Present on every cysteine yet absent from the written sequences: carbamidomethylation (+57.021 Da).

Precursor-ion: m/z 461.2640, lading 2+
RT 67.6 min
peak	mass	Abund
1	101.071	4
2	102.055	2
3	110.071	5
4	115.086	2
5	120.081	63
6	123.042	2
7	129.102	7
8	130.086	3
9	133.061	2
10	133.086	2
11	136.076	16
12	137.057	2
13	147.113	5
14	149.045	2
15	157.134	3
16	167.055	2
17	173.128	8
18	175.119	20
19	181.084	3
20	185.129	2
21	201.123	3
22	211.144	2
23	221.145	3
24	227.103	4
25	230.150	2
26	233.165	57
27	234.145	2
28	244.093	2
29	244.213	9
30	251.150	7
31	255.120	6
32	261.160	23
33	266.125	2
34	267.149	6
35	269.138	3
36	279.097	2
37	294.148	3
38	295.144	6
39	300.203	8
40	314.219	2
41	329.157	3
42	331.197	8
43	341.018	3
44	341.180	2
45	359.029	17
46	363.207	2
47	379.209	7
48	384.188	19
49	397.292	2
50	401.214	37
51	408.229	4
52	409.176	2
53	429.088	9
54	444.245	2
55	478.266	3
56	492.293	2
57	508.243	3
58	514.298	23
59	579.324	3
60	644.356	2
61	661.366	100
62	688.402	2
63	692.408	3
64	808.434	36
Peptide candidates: {"IFFIPER": "confident, 99%"}
Modified residues: none; Calculated monoisotopic mass: 920.5120 Da; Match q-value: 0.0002; Residues whose order the peaks leave open: P5-E6
Peaks accounted for:
175.119 y1 +R
401.214 y3 +PE
514.298 y4 +I
661.366 y5 +F
808.434 y6 +F
261.160 b2 +IF
408.229 b3 +F
384.188 y3-NH3
233.165 a2
211.144 internal-IP
227.103 internal-PE
267.149 internal-FF-CO
295.144 internal-FF
102.055 imm. E
120.081 imm. F

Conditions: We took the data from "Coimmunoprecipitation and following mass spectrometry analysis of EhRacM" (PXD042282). Sample organism: Entamoeba histolytica HM-1:IMSS. The study asks which proteins bind the Rho small GTPase EhRacM, a negative regulator of macropinocytosis in Entamoeba histolytica. HA-tagged EhRacM and an empty HA vector (mock) were expressed in trophozoites, crosslinked, and immunoprecipitated with anti-HA. Three independent co-IP pairs were analysed by shotgun proteomics. Experimental condition: strain: HM-1:IMSS; material: trophozoites; genotype: HA-EhRacM overexpression; treatment: DSP crosslinking; medium: BIS medium; extract: anti-HA co-immunoprecipitation eluate. For digestion, trypsin was used. The instrument in this experiment was Orbitrap Fusion Lumos.